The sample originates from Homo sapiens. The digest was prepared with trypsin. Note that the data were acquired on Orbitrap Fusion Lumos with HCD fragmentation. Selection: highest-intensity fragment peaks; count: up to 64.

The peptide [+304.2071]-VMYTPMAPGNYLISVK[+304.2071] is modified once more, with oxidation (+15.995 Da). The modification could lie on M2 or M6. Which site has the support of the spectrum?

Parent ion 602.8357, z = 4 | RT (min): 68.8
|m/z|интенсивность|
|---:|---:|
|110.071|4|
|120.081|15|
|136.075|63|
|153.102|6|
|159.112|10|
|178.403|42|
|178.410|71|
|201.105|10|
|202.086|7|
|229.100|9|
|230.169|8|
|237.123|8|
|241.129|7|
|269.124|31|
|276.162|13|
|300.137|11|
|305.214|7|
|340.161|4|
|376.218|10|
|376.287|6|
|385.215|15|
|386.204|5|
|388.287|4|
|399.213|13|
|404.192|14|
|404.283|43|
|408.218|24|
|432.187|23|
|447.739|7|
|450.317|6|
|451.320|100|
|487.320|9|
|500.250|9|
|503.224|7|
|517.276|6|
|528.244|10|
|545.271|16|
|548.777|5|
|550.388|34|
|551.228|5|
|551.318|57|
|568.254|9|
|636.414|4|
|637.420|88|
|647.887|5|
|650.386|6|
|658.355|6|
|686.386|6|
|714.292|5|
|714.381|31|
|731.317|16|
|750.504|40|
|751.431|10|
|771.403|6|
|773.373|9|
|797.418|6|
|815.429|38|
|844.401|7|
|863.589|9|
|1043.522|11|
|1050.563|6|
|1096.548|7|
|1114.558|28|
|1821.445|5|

M2 is the modified position, so the peptide reads [+304.2071]-VM[+15.9949]YTPMAPGNYLISVK[+304.2071]. The signal assigned to b(2) at 551.318, b(3) at 714.381 and b(4) at 815.429 is compatible with M2 and not with M6.

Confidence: 99%
Fragment matches:
imm. Y 136.075
int. PM-CO 201.105
int. PM 229.100
int. PGN 269.124
int. PMA 300.137
intact tag 305.214
int. APGN 340.161
a(1) 376.287
b(1) 404.283
int. PGNY 432.187
y(1) 451.320
b(2)-CH4SO 487.320
int. PGNYL 545.271
y(2) 550.388
b(2) 551.318
int. PMAPGN 568.254
y(3) 637.420
y(9)++ 647.887
b(3)-CH4SO 650.386
int. PGNYLI 658.355
a(3) 686.386
b(3) 714.381
y(4) 750.504
b(4)-CH4SO 751.431
b(4)-H2O 797.418
b(4) 815.429
y(5) 863.589
b(6) 1043.522
b(7)-CH4SO 1050.563
b(7)-H2O 1096.548
b(7) 1114.558